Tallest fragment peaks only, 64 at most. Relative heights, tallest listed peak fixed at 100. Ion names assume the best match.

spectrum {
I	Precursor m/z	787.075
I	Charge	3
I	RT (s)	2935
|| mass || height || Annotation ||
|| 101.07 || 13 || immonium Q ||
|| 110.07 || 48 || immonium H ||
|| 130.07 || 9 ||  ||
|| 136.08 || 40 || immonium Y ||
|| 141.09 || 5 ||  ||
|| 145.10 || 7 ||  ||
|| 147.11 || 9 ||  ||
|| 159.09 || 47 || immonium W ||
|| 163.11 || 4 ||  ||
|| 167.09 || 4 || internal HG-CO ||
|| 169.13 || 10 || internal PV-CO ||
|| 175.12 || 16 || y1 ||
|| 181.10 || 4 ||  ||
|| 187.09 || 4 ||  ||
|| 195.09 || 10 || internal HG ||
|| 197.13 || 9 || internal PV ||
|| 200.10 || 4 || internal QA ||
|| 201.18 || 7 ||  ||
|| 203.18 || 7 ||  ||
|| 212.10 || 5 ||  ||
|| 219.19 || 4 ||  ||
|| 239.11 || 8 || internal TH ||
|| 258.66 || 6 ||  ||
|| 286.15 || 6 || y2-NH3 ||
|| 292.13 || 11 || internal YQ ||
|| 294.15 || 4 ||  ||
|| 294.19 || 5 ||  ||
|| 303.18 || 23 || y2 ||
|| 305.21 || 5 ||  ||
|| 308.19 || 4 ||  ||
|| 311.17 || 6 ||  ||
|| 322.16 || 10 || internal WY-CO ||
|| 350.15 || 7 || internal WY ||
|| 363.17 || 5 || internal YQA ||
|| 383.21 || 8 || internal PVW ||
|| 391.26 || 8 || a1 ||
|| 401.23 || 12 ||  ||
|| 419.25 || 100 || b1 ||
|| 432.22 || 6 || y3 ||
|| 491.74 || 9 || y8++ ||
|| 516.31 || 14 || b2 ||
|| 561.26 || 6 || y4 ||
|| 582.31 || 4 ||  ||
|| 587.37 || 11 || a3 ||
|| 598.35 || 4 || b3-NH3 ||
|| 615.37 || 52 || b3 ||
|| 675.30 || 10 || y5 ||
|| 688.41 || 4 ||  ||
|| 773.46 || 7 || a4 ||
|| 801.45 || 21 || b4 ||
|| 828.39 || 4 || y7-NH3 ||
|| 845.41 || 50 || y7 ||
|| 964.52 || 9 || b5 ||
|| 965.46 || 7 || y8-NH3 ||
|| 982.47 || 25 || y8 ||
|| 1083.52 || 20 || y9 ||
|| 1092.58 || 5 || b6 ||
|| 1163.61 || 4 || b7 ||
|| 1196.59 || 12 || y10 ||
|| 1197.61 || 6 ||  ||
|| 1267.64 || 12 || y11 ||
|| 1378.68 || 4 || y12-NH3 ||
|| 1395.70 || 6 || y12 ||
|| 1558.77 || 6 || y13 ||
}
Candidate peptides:
#1 (+304.21)-NPVWYQALTHGLNEEQR - 99%
PTMs: an iTRAQ 8-plex tag on the N-terminus
Elemental formula: C98[13C]7H159N30[15N]O31
Calculated monoisotopic mass: 2358.2023 Da
Neutral mass: 2358.203 Da
Residues whose order the peaks leave open: G11-L12

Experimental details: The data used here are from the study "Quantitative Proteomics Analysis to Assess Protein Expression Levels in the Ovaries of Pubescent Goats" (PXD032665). Origin (species): Capra hircus. The digest was prepared with trypsin. Source instrument: Q Exactive HF.